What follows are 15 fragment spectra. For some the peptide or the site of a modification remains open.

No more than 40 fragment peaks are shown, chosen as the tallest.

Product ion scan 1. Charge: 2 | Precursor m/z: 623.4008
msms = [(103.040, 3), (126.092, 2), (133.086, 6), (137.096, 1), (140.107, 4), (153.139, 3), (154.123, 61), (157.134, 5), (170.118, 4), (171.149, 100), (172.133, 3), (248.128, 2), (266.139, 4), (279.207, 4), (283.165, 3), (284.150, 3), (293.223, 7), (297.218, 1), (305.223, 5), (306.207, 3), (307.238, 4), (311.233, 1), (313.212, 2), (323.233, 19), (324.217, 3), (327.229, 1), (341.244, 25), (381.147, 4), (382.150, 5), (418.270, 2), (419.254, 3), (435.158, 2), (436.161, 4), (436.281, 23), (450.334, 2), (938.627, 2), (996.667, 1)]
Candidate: unknown
Precursor neutral mass: 1244.787 Da

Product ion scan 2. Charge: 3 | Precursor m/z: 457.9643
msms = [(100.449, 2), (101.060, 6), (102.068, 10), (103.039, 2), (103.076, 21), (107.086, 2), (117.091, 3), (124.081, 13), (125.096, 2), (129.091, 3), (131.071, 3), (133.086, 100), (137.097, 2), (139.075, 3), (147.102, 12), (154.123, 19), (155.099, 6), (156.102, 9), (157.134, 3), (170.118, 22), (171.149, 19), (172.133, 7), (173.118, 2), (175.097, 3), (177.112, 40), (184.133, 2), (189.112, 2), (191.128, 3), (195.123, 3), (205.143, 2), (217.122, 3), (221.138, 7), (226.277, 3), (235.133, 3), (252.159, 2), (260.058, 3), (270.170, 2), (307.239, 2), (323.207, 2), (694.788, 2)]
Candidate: unassigned
Precursor neutral mass: 1370.871 Da

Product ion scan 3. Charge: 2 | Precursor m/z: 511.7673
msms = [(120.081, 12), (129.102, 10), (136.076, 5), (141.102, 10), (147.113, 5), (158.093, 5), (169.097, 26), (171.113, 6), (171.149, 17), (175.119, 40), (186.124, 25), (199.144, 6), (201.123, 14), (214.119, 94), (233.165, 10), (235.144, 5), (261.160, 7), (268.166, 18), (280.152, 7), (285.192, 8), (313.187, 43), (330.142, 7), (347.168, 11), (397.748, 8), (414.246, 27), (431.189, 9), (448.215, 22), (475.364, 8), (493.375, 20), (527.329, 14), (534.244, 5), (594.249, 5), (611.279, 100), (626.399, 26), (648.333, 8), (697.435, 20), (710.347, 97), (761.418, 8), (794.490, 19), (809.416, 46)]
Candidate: no reliable match
Precursor neutral mass: 1021.520 Da

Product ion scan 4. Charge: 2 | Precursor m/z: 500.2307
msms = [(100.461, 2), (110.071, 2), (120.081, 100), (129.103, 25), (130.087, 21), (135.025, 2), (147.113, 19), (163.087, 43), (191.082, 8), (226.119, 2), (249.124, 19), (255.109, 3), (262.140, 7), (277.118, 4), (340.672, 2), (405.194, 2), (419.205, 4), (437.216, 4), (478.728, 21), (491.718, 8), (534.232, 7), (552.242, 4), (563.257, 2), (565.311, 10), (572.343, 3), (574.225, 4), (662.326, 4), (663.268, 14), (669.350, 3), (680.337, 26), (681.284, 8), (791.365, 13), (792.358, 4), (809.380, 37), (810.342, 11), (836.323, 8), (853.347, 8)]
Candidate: no confident match
Precursor neutral mass: 998.447 Da

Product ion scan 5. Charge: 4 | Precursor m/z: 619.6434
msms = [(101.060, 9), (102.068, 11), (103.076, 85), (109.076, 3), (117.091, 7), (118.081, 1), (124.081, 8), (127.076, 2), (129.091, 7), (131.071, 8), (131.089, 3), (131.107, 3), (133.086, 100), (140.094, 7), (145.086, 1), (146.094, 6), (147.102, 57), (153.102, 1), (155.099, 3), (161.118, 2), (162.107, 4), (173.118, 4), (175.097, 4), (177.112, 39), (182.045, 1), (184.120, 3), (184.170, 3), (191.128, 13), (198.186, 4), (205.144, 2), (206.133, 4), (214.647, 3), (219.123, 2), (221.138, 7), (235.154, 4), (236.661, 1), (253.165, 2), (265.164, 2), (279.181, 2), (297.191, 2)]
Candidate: unidentified
Precursor neutral mass: 2474.544 Da

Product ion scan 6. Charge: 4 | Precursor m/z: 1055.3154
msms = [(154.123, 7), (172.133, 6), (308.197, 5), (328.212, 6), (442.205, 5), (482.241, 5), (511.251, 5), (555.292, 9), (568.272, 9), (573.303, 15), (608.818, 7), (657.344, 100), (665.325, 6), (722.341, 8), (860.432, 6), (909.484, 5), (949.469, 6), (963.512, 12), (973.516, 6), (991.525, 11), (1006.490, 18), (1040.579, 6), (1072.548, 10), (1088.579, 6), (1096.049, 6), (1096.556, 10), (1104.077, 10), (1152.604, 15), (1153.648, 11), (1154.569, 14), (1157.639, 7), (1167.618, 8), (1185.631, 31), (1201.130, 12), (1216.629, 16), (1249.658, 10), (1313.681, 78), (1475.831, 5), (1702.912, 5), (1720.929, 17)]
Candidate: unidentified
Precursor neutral mass: 4217.232 Da

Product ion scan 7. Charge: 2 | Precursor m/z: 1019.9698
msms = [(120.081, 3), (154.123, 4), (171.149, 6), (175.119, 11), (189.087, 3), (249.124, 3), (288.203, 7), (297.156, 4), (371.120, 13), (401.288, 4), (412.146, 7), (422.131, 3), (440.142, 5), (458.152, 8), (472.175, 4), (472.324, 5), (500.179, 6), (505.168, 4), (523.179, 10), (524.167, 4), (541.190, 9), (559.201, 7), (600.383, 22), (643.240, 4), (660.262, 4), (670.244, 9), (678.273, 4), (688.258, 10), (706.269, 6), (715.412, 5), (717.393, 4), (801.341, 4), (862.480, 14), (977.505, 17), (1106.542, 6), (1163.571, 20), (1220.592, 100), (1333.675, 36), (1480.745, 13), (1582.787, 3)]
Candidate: no reliable match
Precursor neutral mass: 2037.925 Da

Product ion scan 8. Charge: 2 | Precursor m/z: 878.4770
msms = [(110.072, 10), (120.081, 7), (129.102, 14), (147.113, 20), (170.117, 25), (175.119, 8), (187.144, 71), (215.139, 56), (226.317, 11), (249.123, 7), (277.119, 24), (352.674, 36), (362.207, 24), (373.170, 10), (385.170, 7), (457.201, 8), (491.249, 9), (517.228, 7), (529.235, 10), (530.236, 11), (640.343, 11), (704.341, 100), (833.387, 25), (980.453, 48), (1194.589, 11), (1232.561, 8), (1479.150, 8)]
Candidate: no reliable match
Precursor neutral mass: 1754.939 Da

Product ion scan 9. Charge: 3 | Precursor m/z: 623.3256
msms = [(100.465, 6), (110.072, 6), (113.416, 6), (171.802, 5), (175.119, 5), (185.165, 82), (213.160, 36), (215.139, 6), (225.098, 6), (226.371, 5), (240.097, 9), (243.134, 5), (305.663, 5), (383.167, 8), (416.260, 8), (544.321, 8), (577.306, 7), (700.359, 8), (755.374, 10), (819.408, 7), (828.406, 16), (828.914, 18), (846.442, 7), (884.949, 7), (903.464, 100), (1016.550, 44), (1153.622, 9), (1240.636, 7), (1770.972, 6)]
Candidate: VILSKDSC(+57.02)SFRM(+15.99)RPR
Match confidence: likely
Runners-up: none found
Precursor neutral mass: 1866.955 Da
Annotation: b8 903.464; a2 185.165; b2 213.160; y13^2 iso1 828.914; y13^2 828.406; y14^2 884.949; y13-H2O^2 819.408; y1 175.119

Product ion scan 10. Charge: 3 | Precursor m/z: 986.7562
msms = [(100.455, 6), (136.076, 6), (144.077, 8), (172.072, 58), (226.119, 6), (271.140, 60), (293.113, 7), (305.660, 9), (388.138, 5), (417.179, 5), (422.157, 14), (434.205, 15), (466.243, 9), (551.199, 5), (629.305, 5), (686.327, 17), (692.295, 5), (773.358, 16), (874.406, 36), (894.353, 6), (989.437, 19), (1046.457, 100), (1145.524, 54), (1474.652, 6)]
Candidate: unknown
Precursor neutral mass: 2957.247 Da

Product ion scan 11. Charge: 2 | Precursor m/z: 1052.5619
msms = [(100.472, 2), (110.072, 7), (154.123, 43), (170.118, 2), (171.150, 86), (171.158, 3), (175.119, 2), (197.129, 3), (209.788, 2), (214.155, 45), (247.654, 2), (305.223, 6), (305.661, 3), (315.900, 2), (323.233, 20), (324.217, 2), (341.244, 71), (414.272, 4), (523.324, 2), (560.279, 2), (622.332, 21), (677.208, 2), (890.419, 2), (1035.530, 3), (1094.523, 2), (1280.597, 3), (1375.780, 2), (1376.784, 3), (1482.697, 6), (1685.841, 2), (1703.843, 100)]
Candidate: no peptide assigned
Precursor neutral mass: 2103.109 Da

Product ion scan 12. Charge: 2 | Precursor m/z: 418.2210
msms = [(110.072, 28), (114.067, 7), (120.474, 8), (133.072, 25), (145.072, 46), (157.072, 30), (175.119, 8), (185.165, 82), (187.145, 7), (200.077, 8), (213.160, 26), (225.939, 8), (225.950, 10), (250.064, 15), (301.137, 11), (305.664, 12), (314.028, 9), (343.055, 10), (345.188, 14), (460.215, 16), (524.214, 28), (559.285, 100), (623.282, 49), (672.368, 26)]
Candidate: VLVDM(+15.99)SR
Match confidence: likely
Runners-up: none found
Precursor neutral mass: 834.427 Da
Annotation: y5-CH4SO 559.285; a2 185.165; y5 623.282; y4 524.214; y6-CH4SO 672.368; b2 213.160; y4-CH4SO 460.215; y3-CH4SO 345.188; y1 175.119

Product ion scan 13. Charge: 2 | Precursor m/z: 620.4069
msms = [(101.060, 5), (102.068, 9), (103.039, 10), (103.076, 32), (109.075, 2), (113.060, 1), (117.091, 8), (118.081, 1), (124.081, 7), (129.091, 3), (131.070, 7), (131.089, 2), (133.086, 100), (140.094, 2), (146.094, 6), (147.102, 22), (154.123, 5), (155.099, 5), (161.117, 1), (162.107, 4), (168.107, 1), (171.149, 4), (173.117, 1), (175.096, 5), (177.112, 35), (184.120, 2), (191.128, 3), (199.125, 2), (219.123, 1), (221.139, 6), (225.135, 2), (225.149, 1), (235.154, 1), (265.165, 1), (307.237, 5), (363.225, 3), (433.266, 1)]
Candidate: unassigned
Precursor neutral mass: 1238.799 Da

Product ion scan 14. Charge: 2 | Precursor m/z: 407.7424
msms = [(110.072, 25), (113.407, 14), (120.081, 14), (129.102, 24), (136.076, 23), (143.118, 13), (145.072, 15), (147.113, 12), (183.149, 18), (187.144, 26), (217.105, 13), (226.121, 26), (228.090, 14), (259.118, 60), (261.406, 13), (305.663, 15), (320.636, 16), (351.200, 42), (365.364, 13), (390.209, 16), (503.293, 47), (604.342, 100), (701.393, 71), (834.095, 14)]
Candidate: LPTISQR
Match confidence: probable
Runners-up: none found
Modified residues: none | Explained intensity: 46% | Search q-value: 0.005 | Precursor neutral mass: 813.470 Da | Residues whose order the peaks leave open: S5-R7
Annotation: y5 604.342; y6 701.393; y4 503.293; y6^2 351.200; a2 183.149; y3 390.209

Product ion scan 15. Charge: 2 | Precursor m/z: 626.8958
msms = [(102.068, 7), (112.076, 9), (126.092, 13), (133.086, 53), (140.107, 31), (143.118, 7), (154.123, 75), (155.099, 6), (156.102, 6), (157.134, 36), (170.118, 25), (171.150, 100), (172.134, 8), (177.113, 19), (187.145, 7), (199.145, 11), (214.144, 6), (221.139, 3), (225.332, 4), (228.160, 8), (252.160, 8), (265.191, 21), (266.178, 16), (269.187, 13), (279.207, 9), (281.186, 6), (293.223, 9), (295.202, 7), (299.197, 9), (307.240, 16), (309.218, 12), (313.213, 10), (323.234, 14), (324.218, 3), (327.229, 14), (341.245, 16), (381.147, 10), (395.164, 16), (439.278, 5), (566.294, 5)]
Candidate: no confident match
Precursor neutral mass: 1251.777 Da

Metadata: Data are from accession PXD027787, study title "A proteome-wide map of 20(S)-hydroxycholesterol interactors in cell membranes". The sample under study is from Mus musculus. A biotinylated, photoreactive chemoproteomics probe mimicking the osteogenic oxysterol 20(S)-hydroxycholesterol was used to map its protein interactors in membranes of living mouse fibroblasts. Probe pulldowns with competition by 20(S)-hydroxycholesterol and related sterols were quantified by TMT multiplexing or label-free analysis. Recorded for this sample: strain: NIH3T3; material: cell lysate; extract: biotinylated 20(S)-hydroxycholesterol probe pulldown. The proteins underwent trypsin digestion. Method used for fragmentation: HCD.